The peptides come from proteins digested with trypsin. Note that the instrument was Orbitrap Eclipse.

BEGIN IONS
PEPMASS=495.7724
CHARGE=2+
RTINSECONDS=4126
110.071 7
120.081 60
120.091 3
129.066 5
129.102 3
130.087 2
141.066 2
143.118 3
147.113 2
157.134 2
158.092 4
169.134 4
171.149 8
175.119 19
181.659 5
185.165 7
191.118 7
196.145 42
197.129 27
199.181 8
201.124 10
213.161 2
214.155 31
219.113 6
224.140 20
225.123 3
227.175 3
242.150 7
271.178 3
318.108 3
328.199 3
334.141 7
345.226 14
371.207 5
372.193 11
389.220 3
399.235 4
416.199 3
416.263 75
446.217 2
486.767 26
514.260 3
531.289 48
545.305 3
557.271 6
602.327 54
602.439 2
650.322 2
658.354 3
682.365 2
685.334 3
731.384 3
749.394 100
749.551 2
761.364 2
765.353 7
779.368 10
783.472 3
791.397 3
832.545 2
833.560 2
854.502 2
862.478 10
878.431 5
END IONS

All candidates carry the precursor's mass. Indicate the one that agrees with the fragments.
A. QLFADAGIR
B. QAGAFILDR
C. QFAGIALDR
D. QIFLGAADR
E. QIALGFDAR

The answer is A. Counting the matched b and y ions gives 9 for A, 2 for B, 2 for C, 6 for D and 4 for E.

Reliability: confident
Fragment assignments: y1 at 175.119, y3 at 345.226, y4 at 416.263, y5 at 531.289, y6 at 602.327, y7 at 749.394, y8 at 862.478, b2 at 242.150, b3 at 389.220, y1-NH3 at 158.092, y2-NH3 at 271.178, y3-NH3 at 328.199, y4-NH3 at 399.235, y5-NH3 at 514.260, y7-H2O at 731.384, b2-H2O at 224.140, b2-NH3 at 225.123, b3-H2O at 371.207, b3-NH3 at 372.193, b5-H2O at 557.271, b7-H2O at 685.334, a2 at 214.155, precursor-H2O 2+ at 486.767, internal AG at 129.066, internal FA-CO at 191.118, internal FA at 219.113, internal FAD at 334.141, imm F at 120.081